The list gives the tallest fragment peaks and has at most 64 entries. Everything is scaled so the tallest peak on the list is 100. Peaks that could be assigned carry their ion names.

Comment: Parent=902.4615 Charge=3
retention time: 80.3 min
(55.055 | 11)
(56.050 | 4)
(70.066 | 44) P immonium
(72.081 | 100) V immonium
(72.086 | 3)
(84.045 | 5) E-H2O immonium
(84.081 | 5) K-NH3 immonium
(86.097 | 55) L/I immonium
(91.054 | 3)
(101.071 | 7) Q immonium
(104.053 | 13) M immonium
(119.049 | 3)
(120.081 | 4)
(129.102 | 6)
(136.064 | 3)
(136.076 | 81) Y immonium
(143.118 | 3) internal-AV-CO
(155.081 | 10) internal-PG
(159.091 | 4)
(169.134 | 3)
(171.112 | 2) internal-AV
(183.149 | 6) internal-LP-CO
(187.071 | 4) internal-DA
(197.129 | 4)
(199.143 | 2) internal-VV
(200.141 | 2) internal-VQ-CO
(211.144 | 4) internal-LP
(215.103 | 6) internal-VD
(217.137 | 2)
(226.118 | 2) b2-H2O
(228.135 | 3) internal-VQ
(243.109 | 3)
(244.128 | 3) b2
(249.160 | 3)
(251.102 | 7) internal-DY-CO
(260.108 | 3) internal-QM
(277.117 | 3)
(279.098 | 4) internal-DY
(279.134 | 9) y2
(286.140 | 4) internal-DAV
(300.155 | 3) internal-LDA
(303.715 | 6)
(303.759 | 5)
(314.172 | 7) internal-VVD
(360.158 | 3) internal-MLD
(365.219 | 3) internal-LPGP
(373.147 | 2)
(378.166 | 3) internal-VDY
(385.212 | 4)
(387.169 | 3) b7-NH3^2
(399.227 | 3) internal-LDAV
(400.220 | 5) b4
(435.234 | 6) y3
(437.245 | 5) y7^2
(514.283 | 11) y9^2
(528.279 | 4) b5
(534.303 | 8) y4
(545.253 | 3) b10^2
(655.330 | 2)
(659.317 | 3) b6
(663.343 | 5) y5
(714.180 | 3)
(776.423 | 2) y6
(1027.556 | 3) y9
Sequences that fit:
1. DKGVQMMLDAVVDYLPGPLEVRPY, 99%
Formula: C122H193N29O36S2
Intensity explained: 85%
Bonds covered: 12 of 23
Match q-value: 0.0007
From protein: Elongation factor G (fusA, A0A3F3HA15)
Location: 274-297
Protein's organism: Fructobacillus tropaeoli

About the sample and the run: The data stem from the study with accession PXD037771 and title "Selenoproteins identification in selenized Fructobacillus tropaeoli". Organism of origin: Fructobacillus tropaeoli. The sample: strain: CRL 2034; material: cell-free extract; medium: MRSf; time: 24 h growth; extract: size-exclusion chromatography selenium peak fraction, trypsin digest. Proteins were digested with trypsin. Spectra were acquired by HCD fragmentation; the instrument was Q Exactive HF.